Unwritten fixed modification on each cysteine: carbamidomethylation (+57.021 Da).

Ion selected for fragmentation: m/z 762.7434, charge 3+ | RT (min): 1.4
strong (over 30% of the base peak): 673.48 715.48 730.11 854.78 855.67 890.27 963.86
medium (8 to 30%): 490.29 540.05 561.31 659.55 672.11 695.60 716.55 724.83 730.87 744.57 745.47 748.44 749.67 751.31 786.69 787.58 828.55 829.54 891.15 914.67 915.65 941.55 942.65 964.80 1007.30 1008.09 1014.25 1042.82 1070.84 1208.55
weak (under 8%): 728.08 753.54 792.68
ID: DSASFAPLHNPAHLIGIAE[Methyl]ALK (confidence 0.80) or other (confidence 0.20)
Labelled peaks: 490.29: b5-H2O; 540.05: y10^2; 672.11: y13-H2O^2 or y19^3; 673.48: b13^2; 695.60: y20^3; 715.48: y7; 716.55: y7 13C; 730.11: b14^2; 749.67: y14^2; 786.69: b15^2; 828.55: y8; 829.54: y8 13C; 854.78: y16^2; 890.27: y17^2; 941.55: y9; 942.65: y9 13C; 963.86: y18^2; 1007.30: y19^2; 1014.25: b20^2; 1042.82: y20^2; 1070.84: b21^2; 1208.55: b12

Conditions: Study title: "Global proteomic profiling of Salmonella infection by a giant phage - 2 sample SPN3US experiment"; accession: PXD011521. enzyme=trypsin. The instrument was LTQ Orbitrap Velos. Fragment m/z values are accurate only to about 0.5.